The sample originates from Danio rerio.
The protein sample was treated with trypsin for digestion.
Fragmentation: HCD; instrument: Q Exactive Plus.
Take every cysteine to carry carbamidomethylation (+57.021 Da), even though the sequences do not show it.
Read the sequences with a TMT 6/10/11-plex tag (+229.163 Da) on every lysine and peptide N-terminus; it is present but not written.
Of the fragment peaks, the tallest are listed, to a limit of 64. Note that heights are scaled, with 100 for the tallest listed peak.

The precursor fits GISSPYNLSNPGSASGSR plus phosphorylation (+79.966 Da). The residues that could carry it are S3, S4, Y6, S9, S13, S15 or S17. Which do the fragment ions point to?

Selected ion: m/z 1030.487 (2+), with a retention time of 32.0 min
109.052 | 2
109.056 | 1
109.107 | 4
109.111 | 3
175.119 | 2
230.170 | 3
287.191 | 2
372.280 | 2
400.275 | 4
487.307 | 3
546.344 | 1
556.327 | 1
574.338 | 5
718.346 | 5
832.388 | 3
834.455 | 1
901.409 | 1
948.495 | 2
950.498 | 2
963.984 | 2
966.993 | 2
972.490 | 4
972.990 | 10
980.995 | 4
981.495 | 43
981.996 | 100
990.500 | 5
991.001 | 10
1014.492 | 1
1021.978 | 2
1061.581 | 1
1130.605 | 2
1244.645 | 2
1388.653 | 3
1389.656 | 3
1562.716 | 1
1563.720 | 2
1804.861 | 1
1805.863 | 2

The modification is located at S9, i.e. GISSPYNLS[Phospho]NPGSASGSR. Checked against b6 at 834.455, b7 at 948.495 and b8 at 1061.581: S9 fits, no fit for Y6. S9 accounts for y8 at 718.346 and y9 at 832.388, which S13 cannot do. The site that agrees with b4 at 574.338, b6 at 834.455 and b7 at 948.495 is S9 and not S4.

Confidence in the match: confident, 99%
Peak labels:
175.119	y1
718.346	y8
832.388	y9
287.191	b1
400.275	b2
487.307	b3
574.338	b4
834.455	b6
948.495	b7
1061.581	b8
901.409	y10-H3PO4
1014.492	y11-H3PO4
1388.653	y14-H3PO4
1562.716	y16-H3PO4
556.327	b4-H2O
1130.605	b9-H3PO4
1244.645	b10-H3PO4
372.280	a2
546.344	a4
981.495	parent-H3PO4 2+
1021.978	parent-NH3 2+
230.170	cleaved tag
981.996	parent-H3PO4 2+ 13C
1389.656	y14-H3PO4 13C
1563.720	y16-H3PO4 13C